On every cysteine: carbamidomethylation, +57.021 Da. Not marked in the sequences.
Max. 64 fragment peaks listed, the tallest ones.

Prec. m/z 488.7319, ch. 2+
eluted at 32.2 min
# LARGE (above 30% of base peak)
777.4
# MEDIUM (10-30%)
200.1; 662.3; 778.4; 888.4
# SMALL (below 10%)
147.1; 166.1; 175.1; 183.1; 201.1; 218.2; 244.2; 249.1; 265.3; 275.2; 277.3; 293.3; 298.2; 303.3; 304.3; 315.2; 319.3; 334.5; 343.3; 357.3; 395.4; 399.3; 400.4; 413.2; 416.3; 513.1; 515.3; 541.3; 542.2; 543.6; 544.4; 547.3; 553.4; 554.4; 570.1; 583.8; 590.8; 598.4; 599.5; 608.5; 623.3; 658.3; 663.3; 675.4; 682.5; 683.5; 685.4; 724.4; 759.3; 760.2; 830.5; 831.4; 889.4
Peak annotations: y3 at 319.3, y5 at 547.3, y6 at 662.3, y7 at 777.4, b2 at 200.1, b3 at 315.2, b6 at 658.3, y4-H2O at 416.3, y8-NH3 at 888.4, b2-NH3 at 183.1, b4-NH3 at 413.2, y6 M+1 at 663.3, y7 M+1 at 778.4, y8-NH3 M+1 at 889.4
Matches:
1. AQDDLDTAK [99%]
PTMs: none | Elemental formula: C39H65N11O18 | Calculated monoisotopic mass: 975.4509 Da | Error: -1.7 ppm | Bond coverage: 4 of 8 | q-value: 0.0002 | Protein match: HEPN domain-containing protein (B9G79_14565, A0A1Z3NB55) | Residues: 12-20 | Observed mass: 975.449 Da | Order taken from the database: A1-Q2, L5-D6, T7-K9

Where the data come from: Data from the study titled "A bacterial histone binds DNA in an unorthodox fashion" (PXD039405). The sample: organism: Bdellovibrio bacteriovorus; material: cells; extract: sucrose gradient top fraction (soluble cytosolic proteins); method: LTQ Orbitrap Velos, CID, 120 min stepped gradient. The digestion used trypsin. Ions fragmented via CID. Expect fragment mass errors of up to 0.5 m/z.